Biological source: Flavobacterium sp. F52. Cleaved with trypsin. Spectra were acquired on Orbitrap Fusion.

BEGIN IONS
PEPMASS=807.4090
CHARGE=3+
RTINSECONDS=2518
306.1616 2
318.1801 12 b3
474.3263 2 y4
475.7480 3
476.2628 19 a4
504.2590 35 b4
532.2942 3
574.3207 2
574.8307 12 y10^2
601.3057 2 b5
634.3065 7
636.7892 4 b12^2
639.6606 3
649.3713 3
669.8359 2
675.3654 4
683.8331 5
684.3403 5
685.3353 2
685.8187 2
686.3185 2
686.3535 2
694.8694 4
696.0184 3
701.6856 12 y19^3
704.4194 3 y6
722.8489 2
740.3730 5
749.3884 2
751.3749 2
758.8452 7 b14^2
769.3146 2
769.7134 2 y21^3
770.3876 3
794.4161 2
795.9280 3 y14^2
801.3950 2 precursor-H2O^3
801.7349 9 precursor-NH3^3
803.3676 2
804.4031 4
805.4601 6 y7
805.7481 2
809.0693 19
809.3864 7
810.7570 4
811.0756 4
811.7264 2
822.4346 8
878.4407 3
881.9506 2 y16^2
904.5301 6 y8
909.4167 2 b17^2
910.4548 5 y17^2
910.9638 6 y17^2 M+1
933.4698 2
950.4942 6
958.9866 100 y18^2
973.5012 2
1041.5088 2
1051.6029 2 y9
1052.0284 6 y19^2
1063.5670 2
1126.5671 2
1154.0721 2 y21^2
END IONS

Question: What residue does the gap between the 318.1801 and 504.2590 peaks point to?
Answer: The two peaks differ by 186.0789; this matches tryptophan (W), residue mass 186.0793.

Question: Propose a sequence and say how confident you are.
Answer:
#1 LGFWPGGDRDGNPFVTTEITLK - confident